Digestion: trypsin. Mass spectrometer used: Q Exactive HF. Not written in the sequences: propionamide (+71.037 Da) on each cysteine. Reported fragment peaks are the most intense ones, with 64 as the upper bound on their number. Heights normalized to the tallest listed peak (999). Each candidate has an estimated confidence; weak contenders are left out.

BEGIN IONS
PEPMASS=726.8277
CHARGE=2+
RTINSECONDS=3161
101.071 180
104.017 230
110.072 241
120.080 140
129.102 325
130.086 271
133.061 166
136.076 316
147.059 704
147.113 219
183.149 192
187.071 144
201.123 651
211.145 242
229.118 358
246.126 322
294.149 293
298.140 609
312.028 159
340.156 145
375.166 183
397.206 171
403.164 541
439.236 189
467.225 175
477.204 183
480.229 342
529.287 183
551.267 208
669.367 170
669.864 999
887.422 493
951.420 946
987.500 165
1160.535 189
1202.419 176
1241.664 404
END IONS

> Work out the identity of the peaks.
147.11 y1+ +K
294.15 y2+ +M(ox)
480.23 y3+ +W
551.27 y4+ +A
951.42 y8+
229.12 b2+ +VE
403.16 b3+ +C
129.10 y1-H2O+
130.09 y1-NH3+
887.42 y8-CH4SO+
1160.54 y10-CH4SO+
201.12 a2+
375.17 a3+

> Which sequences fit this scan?
- VECVGDDIAWM(ox)K	99%

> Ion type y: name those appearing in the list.
y1, y2, y3, y4 and y8.

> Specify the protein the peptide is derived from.
Phosphoenolpyruvate carboxykinase, cytosolic [GTP] (PCK1, Q8HYZ4), residues 305 to 316.

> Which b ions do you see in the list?
b2 and b3.